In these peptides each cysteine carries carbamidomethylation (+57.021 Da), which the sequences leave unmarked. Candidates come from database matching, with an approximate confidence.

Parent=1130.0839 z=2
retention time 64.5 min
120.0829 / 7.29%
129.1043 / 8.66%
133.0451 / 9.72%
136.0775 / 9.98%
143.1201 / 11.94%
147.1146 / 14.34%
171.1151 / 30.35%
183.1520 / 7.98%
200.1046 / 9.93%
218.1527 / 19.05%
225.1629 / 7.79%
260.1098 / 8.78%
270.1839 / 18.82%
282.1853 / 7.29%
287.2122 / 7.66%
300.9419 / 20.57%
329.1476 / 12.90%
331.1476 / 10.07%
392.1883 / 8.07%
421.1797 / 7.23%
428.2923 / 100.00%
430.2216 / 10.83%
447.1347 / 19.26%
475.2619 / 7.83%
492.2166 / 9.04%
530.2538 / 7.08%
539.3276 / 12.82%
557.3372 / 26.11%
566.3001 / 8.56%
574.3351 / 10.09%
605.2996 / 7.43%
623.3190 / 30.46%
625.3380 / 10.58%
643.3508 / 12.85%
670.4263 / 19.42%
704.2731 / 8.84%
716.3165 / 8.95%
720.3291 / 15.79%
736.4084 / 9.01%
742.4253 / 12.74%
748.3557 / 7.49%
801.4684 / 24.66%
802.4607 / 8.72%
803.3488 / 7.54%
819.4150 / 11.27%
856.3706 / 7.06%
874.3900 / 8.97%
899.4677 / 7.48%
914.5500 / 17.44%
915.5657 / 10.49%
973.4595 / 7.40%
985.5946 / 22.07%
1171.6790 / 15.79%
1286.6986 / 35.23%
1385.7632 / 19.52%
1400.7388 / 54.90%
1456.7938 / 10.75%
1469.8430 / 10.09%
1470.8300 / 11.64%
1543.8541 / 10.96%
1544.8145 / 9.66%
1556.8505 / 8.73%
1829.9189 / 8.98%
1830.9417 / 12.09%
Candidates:
  VAVCGGGDSAVDWALMLEPIAK, probability 90%
Molecular formula: C99H159N25O31S2
Precursor error: +20.2 ppm
Share of listed intensity explained: 55%
Bonds covered: 16 of 21
Order not shown by the fragments: V1-A2, G5-D8, P19-I20
Fragment matches:
129.1043  y1-H2O+
133.0451  imm(C(cam))
143.1201  a2+
147.1146  y1+
171.1151  b2+
218.1527  y2+
260.1098  int(VC)
270.1839  b3+
282.1853  int(PIA)
331.1476  int(AVC)
428.2923  y4+
430.2216  b4+
539.3276  y5-H2O+
557.3372  y5+
670.4263  y6+
716.3165  b8+
801.4684  y7+
803.3488  b9+
856.3706  b10-H2O+
874.3900  b10+
914.5500  y8+
973.4595  b11+
985.5946  y9+
1171.6790  y10+
1286.6986  y11+
1385.7632  y12+
1456.7938  y13+
1543.8541  y14+
1829.9189  y18+

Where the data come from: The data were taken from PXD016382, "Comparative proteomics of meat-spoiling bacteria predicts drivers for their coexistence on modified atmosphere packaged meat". The sample: material: bacterial cells; medium: meat simulation medium; time: exponential growth phase. Enzymatic digestion was performed using trypsin. Acquired on Q Exactive HF-X with HCD.